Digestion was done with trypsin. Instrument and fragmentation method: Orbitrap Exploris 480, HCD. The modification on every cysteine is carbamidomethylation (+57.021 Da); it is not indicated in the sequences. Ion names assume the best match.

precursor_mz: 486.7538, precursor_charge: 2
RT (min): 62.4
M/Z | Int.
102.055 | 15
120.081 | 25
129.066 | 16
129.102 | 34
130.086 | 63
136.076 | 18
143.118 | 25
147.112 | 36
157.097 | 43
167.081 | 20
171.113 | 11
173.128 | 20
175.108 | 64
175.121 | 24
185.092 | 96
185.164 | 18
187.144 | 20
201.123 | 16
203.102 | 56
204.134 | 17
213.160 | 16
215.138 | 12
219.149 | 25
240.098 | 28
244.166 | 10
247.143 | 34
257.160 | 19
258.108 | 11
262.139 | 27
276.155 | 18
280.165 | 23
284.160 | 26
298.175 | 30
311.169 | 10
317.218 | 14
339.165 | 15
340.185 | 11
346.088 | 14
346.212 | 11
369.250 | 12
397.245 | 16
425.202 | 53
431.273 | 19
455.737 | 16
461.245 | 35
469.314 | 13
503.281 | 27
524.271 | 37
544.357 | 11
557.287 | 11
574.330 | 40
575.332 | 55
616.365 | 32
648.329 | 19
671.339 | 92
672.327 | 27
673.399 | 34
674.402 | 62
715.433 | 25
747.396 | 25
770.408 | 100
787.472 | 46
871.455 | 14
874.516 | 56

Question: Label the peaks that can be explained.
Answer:
  147.112 y1
  262.139 y2
  425.202 y3
  524.271 y4
  671.339 y5
  770.408 y6
  871.455 y7
  203.102 b2
  129.102 y1-18
  130.086 y1-17
  185.092 b2-18
  284.160 b3-18
  175.108 a2
  346.212 VFV internal
  120.081 immonium F
  136.076 immonium Y

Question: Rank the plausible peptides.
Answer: TTVFVYDK
Reliability: confident
Close rivals: none close

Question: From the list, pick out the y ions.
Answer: y1, y2, y3, y4, y5, y6 and y7.

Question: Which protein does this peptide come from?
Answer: Iron(III)-binding periplasmic protein (fbpA, Q1MAH1, Rhizobium johnstonii), residues 133 to 140 (shared; other genes: 2).